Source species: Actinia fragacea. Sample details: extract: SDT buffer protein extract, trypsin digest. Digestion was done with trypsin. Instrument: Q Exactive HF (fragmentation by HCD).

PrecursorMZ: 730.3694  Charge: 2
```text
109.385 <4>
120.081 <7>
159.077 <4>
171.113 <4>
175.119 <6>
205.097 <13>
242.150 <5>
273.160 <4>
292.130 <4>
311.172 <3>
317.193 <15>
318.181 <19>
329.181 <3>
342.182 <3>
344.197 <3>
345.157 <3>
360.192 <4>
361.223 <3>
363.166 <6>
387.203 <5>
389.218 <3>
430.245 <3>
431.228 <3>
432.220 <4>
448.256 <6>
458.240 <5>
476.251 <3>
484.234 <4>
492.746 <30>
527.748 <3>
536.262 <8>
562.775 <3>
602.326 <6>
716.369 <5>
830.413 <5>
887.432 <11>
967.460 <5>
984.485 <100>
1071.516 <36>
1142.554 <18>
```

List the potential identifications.
FGLASPGNNGLDAAR
P(correct): 0.99
Also possible: none in contention

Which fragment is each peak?
175.119 y(1) | 317.193 y(3) | 432.220 y(4) | 602.326 y(6) | 716.369 y(7) | 830.413 y(8) | 887.432 y(9) | 984.485 y(10) | 492.746 y(10)^2 | 1071.516 y(11) | 536.262 y(11)^2 | 1142.554 y(12) | 205.097 b(2) | 318.181 b(3) | 389.218 b(4) | 476.251 b(5) | 967.460 y(10)-17 | 484.234 y(10)-17^2 | 527.748 y(11)-17^2 | 562.775 y(12)-18^2 | 458.240 b(5)-18 | 361.223 a(4) | 448.256 a(5) | 159.077 internal AS | 171.113 internal GL | 242.150 internal GLA | 329.181 internal GLAS | 120.081 Imm-F

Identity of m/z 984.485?
The ion at m/z 984.485 is y(10), corresponding to the last 10 residues (PGNNGLDAAR), charge 1+.

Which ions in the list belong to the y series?
y1, y3, y4, y6, y7, y8, y9, y10, y11 and y12.

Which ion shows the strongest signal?
m/z 984.485 is due to y(10), that is, the last 10 residues (PGNNGLDAAR), charge 1+.